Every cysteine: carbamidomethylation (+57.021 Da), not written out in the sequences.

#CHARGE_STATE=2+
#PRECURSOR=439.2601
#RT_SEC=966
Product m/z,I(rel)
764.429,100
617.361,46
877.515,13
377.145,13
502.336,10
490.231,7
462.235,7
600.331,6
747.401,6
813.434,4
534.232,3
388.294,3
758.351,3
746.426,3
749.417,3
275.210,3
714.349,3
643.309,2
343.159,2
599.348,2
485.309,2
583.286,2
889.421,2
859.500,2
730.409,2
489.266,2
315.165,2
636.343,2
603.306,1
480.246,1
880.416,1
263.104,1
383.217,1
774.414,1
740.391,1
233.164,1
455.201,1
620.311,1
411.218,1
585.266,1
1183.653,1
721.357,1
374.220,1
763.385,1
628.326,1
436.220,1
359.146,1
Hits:
1) IFDNLKK [very strong]
Modified residues: none | Monoisotopic mass: 876.5069 Da | Precursor error: -1.4 ppm | Bonds covered: 5 of 6 | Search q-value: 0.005 | Precursor neutral mass: 876.506 Da | Specificity: one end was not made by the enzyme
Fragment ions:
275.210	y2
388.294	y3
502.336	y4
617.361	y5
764.429	y6
490.231	b4
603.306	b5
485.309	y4-NH3
599.348	y5-H2O
600.331	y5-NH3
746.426	y6-H2O
747.401	y6-NH3
233.164	a2
462.235	a4
877.515	precursor
263.104	FD internal
377.145	FDN internal

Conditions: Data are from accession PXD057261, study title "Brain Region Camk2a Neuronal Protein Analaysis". Material from Mus musculus was analysed. Recorded for this sample: extract: BONCAT-labelled protein enrichment (DBCO beads). Digestion: trypsin. The mass spectrometer was timsTOF Pro.